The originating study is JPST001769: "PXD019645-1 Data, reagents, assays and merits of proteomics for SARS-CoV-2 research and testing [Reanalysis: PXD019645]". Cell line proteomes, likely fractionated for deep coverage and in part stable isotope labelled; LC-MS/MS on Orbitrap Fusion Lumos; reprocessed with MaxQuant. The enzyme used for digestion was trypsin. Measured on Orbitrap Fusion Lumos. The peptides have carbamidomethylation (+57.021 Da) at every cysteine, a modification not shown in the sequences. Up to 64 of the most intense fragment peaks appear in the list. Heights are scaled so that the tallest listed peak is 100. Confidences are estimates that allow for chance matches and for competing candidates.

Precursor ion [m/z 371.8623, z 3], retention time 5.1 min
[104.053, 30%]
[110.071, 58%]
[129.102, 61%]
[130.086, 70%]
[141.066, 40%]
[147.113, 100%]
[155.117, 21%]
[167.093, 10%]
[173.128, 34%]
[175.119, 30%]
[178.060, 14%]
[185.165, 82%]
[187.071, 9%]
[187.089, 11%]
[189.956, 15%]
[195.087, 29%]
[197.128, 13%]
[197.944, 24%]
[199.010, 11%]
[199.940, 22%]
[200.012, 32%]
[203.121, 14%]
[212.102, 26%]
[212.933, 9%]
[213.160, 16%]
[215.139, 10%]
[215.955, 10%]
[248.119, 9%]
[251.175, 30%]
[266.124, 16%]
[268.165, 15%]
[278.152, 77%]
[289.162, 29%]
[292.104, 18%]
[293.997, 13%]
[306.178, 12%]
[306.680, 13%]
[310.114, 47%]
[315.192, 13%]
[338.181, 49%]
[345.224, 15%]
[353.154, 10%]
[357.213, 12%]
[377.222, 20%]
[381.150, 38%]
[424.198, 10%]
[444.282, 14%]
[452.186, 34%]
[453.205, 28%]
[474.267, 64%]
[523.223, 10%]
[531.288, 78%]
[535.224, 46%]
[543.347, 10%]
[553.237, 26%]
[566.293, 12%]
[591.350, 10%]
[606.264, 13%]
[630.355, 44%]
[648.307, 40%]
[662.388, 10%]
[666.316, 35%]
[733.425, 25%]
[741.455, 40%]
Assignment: ADGHAATLVMK
Probability correct: 99%
Bond coverage: 7 of 10
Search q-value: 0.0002
Measured neutral mass: 1112.565 Da
Order not fixed by the main ion series: A1-D2, G3-H4, T7-L8
Assigned peaks: y1 147.113, y2 278.152, y3 377.222, y5 591.350, y6 662.388, y7 733.425, b2 187.071, b4 381.150, b5 452.186, b6 523.223, y1-H2O 129.102, y1-NH3 130.086, b7-H2O 606.264, a4 353.154, int. GHA 266.124, int. DGH 310.114, int. AATL 357.213, imm. M 104.053, imm. H 110.071